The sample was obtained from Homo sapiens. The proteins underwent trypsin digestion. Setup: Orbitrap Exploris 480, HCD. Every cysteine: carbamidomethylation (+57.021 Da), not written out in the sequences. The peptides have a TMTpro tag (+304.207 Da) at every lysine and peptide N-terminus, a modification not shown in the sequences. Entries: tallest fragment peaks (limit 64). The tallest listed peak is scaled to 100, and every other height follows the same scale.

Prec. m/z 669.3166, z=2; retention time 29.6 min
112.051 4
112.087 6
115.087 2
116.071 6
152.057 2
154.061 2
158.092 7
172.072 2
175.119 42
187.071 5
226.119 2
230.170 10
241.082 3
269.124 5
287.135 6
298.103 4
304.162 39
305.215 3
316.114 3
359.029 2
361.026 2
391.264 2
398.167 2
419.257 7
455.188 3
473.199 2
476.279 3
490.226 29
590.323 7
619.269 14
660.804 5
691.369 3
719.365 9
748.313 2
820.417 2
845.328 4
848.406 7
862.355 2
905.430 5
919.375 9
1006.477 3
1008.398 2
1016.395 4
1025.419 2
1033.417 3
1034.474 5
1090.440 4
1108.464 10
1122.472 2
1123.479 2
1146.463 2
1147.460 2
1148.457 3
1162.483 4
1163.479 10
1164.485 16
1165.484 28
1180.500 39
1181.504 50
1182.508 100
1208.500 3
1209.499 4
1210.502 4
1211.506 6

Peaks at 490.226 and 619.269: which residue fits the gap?
Peak-to-peak difference 129.043; matches glutamate (E), residue mass 129.043.

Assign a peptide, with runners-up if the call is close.
1. NGNEEGEER 0.99

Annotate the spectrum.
[(175.119, "y1"), (304.162, "y2"), (490.226, "y4"), (619.269, "y5"), (719.365, "b4"), (919.375, "y8"), (590.323, "b3"), (158.092, "y1-NH3"), (419.257, "b1"), (848.406, "b5"), (287.135, "y2-NH3"), (112.087, "R-NH3 immonium"), (1034.474, "b7"), (660.804, "parent-NH3 2+"), (905.430, "b6"), (845.328, "y7-NH3"), (298.103, "int EEG-H2O"), (316.114, "int EEG"), (691.369, "a4"), (1006.477, "a7"), (305.215, "intact tag"), (476.279, "b2"), (473.199, "y4-NH3"), (862.355, "y7"), (748.313, "y6"), (820.417, "a5"), (391.264, "a1")]